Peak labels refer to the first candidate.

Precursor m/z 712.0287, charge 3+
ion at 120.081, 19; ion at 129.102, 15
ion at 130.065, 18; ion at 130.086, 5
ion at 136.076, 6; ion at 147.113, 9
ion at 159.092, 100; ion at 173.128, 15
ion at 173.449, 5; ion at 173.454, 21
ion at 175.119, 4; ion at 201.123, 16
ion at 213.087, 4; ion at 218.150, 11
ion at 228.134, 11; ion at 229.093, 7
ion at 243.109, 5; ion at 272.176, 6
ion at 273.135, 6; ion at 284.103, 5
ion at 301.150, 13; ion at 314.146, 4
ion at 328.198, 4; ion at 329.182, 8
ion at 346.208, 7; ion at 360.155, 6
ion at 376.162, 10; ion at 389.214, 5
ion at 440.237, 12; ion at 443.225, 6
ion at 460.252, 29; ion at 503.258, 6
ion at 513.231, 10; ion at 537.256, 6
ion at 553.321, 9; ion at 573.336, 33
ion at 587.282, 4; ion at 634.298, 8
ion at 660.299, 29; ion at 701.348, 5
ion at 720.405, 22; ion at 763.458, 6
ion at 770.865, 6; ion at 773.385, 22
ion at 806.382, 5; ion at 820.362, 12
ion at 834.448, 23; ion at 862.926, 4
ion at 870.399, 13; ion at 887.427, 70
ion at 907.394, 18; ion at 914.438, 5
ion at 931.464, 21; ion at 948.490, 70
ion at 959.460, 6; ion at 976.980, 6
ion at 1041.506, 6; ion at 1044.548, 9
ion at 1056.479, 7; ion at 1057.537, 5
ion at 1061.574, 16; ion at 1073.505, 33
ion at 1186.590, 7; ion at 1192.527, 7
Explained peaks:
147.113	y1 +K
218.150	y2 +A
346.208	y3 +Q
460.252	y4 +N
573.336	y5 +L
720.405	y6 +F
834.448	y7 +N
948.490	y8 +N
1061.574	y9 +L
301.150	b3 +KGD
513.231	b5 +PD
660.299	b6 +F
773.385	b7 +L
887.427	b8 +N
1073.505	b9 +W
537.256	b9^2
1186.590	b10 +L
129.102	y1-18
130.086	y1-17
201.123	y2-17
328.198	y3-18
329.182	y3-17
443.225	y4-17
931.464	y8-17
1044.548	y9-17
870.399	b8-17
1056.479	b9-17
213.087	int. DP
228.134	int. LN
229.093	int. NN
243.109	int. NQ
314.146	int. NQA
360.155	int. PDF
376.162	int. NNF
503.258	int. FLNQ
587.282	int. PDFLN
120.081	F immonium
159.092	W immonium
Assignment: KGDPDFLNWLNNFLNQAK 0.99
Modified residues: none
Calculated monoisotopic mass: 2133.0643 Da
Intensity explained: 77%
Backbone bonds with an ion: 14 of 17
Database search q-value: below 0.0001
From protein: Glutamine-binding periplasmic protein (SMUL_0182, A0AA86AJM3)
Protein's organism: Sulfurospirillum multivorans
Precursor neutral mass: 2133.064 Da

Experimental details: Species in the dataset: Sulfurospirillum multivorans and Sulfurospirillum cavolei NBRC 109482. The sample: material: cells; extract: crude extract, short SDS gel cleanup. The peptides come from proteins digested with trypsin. Data were collected with HCD fragmentation on Orbitrap Fusion.